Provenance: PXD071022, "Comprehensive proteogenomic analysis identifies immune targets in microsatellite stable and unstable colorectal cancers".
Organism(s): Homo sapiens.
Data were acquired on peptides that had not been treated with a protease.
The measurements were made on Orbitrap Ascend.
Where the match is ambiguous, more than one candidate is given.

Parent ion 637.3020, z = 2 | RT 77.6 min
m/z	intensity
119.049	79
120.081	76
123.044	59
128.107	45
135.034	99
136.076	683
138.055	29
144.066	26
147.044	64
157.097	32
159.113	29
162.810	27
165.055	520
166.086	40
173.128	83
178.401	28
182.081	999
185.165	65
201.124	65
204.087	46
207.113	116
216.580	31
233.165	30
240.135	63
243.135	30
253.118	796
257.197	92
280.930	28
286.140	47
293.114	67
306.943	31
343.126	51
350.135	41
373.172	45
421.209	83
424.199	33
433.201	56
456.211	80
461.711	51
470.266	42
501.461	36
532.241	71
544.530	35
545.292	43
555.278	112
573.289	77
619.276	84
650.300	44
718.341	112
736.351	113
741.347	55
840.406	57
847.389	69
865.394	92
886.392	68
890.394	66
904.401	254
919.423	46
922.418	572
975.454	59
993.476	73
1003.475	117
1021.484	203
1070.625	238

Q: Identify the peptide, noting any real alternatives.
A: VTDGSLYEGVAY
Confidence: confident, 99%

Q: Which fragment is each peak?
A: 182.081 -> y1, 253.118 -> y2, 136.076 -> imm Y, 922.418 -> b9, 904.401 -> b9-H2O, 1021.484 -> b10, 1003.475 -> b10-H2O, 736.351 -> b7, 555.278 -> b6-H2O, 718.341 -> b7-H2O, 865.394 -> b8, 173.128 -> a2, 421.209 -> int. GSLY, 573.289 -> b6, 847.389 -> b8-H2O, 293.114 -> int. YE, 201.124 -> b2, 286.140 -> int. EGV, 373.172 -> b4, 545.292 -> a6, 350.135 -> int. YEG, 157.097 -> int. GV

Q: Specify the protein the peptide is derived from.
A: Dermatan-sulfate epimerase (DSE, Q9UL01), residues 250 to 261.

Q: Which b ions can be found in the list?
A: b2, b4, b6, b7, b8, b9 and b10.

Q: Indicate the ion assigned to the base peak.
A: The peak at m/z 182.081 is the ion y1, which here means the last residue (Y), charge 1+.